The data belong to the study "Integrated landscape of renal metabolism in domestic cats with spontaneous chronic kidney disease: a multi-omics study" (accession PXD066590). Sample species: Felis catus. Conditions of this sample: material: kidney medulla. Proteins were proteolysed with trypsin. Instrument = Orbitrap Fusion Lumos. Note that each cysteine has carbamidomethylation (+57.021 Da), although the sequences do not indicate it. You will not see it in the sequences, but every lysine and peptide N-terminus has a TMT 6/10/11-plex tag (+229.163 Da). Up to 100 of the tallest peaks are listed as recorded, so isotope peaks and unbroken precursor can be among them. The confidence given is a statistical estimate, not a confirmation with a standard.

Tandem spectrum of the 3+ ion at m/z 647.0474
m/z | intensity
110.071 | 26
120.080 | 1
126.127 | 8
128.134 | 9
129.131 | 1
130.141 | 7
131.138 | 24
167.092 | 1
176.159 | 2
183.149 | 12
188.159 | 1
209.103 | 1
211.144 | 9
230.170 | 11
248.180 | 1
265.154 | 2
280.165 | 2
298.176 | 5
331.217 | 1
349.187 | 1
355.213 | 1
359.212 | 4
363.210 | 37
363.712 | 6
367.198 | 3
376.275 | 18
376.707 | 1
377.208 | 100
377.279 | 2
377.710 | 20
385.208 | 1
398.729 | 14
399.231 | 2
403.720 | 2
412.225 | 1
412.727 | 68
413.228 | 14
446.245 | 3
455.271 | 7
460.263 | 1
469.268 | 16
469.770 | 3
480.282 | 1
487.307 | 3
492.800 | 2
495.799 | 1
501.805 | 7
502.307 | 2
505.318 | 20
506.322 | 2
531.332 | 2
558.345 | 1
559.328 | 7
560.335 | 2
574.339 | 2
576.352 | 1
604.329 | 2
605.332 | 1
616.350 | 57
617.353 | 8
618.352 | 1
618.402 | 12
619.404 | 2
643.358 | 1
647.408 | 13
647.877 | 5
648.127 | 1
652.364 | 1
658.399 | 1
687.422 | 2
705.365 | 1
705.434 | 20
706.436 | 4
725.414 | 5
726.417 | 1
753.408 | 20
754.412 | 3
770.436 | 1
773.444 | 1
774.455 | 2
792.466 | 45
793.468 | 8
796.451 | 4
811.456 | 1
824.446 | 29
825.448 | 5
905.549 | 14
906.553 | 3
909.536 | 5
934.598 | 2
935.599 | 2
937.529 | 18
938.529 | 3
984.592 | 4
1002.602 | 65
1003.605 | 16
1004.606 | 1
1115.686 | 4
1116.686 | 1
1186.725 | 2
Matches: {"ESLGHALPLSSLEK": 0.99}
Matched intensity: 87%
Backbone bonds with an ion: 13 of 13
Organism: Felis catus
Measured neutral mass: 1938.120 Da
Ion assignments: imm. H 110.071, reporter 126.127, reporter 128.134, reporter 129.131, reporter 130.141, reporter 131.138, internal LP-CO 183.149, internal HA 209.103, internal LP 211.144, intact tag 230.170, internal PLS-H2O 280.165, internal PLS 298.176, a1 331.217, b1 359.212, y1 376.275, b5^2 377.208, y1 M+1 377.279, b5^2 M+1 377.710, internal PLSS 385.208, b6-H2O^2 403.720, b6^2 412.727, b6^2 M+1 413.228, b2 446.245, b7-H2O^2 460.263, b7^2 469.268, b7^2 M+1 469.770, y2-H2O 487.307, y7-H2O^2 492.800, y7^2 501.805, y7^2 M+1 502.307, y2 505.318, y2 M+1 506.322, a3 531.332, y8^2 558.345, b3 559.328, b3 M+1 560.335, b9^2 574.339, b4 616.350, b4 M+1 617.353, b4 M+2 618.352, y3 618.402, y3 M+1 619.404, b11-H2O^2 652.364, y4-H2O 687.422, y4 705.434, y4 M+1 706.436, a5 725.414, a5 M+1 726.417, b5 753.408, b5 M+1 754.412, y5-H2O 774.455, y5 792.466, y5 M+1 793.468, a6 796.451, b6 824.446, b6 M+1 825.448, y6 905.549, y6 M+1 906.553, a7 909.536, b7 937.529, b7 M+1 938.529, y7-H2O 984.592, y7 1002.602, y7 M+1 1003.605, y7 M+2 1004.606, y8 1115.686, y8 M+1 1116.686, y9 1186.725